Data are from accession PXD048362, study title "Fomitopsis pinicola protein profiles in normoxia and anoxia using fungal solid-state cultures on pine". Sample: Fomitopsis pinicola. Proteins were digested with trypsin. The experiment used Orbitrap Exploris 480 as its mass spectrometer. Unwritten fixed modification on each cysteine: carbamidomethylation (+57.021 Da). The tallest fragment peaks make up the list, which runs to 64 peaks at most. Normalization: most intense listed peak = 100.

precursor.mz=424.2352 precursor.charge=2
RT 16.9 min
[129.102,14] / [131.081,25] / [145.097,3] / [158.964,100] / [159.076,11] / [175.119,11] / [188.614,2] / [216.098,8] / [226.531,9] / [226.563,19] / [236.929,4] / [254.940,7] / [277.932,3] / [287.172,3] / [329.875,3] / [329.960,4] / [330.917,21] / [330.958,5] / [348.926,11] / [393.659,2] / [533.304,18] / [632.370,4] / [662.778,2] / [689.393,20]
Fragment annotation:
y1: 175.119
y5: 533.304
y6: 632.370
y7: 689.393
b2: 159.076
b3: 216.098
a2: 131.081
Rank 1: SAGVSTGIR, probability 99%
Formula: C34H62N12O13; Calculated mass: 846.4559 Da; Intensity explained: 31%; Neutral mass: 846.456 Da; Order not shown by the fragments: S1-A2, S5-I8